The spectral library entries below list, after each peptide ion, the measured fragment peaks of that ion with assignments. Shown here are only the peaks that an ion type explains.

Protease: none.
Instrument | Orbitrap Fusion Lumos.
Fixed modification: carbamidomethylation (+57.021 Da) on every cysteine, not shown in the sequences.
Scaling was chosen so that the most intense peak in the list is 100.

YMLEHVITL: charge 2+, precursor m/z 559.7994
110.071(11) imm(H)
132.102(27) y_1
136.075(57) imm(Y)
215.138(13) y_2-H2O
233.149(56) y_2
237.134(7) int(HV)
267.116(68) a_2
295.110(14) b_2
350.216(6) int(HVI)
366.175(8) int(EHV)
380.191(25) int(LEH)
451.264(8) int(HVIT)
479.259(40) int(LEHV)
511.232(5) int(MLEH)
564.349(7) y_5-H2O
582.360(8) y_5
646.299(9) a_5
674.294(50) b_5
693.392(16) y_6-H2O
711.404(3) y_6
745.366(21) a_6
773.363(100) b_6
858.458(9) a_7
886.446(46) b_7
955.526(10) y_8
969.483(14) b_8-H2O
ID confidence: 99%

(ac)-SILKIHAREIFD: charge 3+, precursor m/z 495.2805
110.071(8) imm(H)
120.081(48) imm(F)
130.049(7) b_1
134.045(15) y_1
215.138(5) a_2
225.123(15) b_2-H2O
242.185(9) int(LK)
243.133(8) b_2
281.113(12) y_2
444.221(10) y_7++
675.896(6) b_11++
750.378(28) y_6
887.432(35) y_7
933.597(22) a_8
961.593(27) b_8
1000.518(48) y_8
1090.632(58) b_9
1128.615(43) y_9
1175.724(44) a_10
1203.716(44) b_10
1223.684(9) y_10-H2O
1241.696(100) y_10
1354.781(25) y_11
ID confidence: 99%

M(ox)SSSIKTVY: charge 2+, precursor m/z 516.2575
136.075(35) imm(Y)
171.076(11) b_2-CH4SO
173.128(19) int(SI-CO)
182.081(100) y_1
201.123(15) int(SI)
207.079(36) a_2
217.064(11) b_2-H2O
235.074(55) b_2
242.186(8) int(IK)
281.149(16) y_2
322.105(7) b_3
329.217(11) int(SIK)
391.127(12) b_4-H2O
430.265(7) int(SIKT)
504.210(14) b_5-H2O
510.291(39) y_4
522.221(9) b_5
586.318(7) b_6-CH4SO
623.375(16) y_5
650.313(8) b_6
687.365(20) b_7-CH4SO
710.406(22) y_6
723.366(9) a_7
733.353(53) b_7-H2O
751.363(64) b_7
779.430(8) y_7-H2O
786.432(17) b_8-CH4SO
797.439(41) y_7
822.437(33) a_8
832.421(37) b_8-H2O
850.431(33) b_8
884.469(27) y_8
ID confidence: 99%